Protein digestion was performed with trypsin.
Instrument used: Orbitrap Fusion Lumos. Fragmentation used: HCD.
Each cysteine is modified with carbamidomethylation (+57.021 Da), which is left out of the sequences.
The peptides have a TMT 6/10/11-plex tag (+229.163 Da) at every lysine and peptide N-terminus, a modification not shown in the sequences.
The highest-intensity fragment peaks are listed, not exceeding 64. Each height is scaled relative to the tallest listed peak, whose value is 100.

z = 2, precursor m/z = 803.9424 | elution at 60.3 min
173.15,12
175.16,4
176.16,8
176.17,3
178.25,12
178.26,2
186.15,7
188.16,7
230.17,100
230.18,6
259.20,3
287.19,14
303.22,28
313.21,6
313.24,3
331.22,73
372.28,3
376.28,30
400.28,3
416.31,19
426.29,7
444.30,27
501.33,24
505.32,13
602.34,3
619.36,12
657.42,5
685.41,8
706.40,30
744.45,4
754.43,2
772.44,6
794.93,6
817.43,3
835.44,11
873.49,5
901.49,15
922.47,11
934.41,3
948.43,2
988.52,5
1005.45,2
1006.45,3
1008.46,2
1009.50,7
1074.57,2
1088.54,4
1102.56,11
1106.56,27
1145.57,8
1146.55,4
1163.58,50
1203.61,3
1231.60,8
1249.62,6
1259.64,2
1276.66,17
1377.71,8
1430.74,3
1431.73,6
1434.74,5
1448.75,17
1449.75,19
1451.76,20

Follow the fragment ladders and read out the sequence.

The precursor ion at m/z 803.9424 carries charge 2+, so its neutral mass is 1605.870 Da.

y series | from C-terminus | start H2O + H+ (19.018):
y1 376.28: +357.26 = K(+229.16)
y2 505.32: +129.04 = E
y3 619.36: +114.04 = N
y4 706.40: +87.04 = S
y5 835.44: +129.04 = E
y6 922.47: +87.03 = S
y7 1009.50: +87.03 = S
y8 1106.56: +97.06 = P
y9 1163.58: +57.02 = G
y10 1276.66: +113.08 = L/I
Going from the last y ion to the whole peptide (MH+): 330.22 = T with the terminal +229.16

b ladder, read from the N-terminal end, beginning with a proton (1.007):
b1 331.22: +330.21 = T with the terminal +229.16
b2 444.30: +113.08 = L/I
b3 501.33: +57.03 = G
b5 685.41: +184.08 = a gap consistent with P + S
b6 772.44: +87.03 = S
b7 901.49: +129.05 = E
b8 988.52: +87.03 = S
b9 1102.56: +114.04 = N
b10 1231.60: +129.04 = E
The last b ion falls 357.27 short of MH+ minus water, which corresponds to K(+229.16)

The matched sequence, TIGPSSESNEK, has a theoretical mass of 1605.862 Da. These steps cannot tell L from I.

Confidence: 0.99
What each peak is:
y1 +K	376.28
y2 +E	505.32
y3 +N	619.36
y4 +S	706.40
y5 +E	835.44
y6 +S	922.47
y7 +S	1009.50
y8 +P	1106.56
y9 +G	1163.58
y10 +I	1276.66
b1 +T	331.22
b2 +I	444.30
b3 +G	501.33
b5 +PS	685.41
b6 +S	772.44
b7 +E	901.49
b8 +S	988.52
b9 +N	1102.56
b10 +E	1231.60
y3-NH3	602.34
y5-H2O	817.43
y8-H2O	1088.54
y9-H2O	1145.57
y9-NH3	1146.55
y10-NH3	1259.64
b2-H2O	426.29
b6-H2O	754.43
a1	303.22
a2	416.31
a5	657.42
a6	744.45
a7	873.49
a9	1074.57
a10	1203.61
parent-H2O++	794.93
tag ion	230.17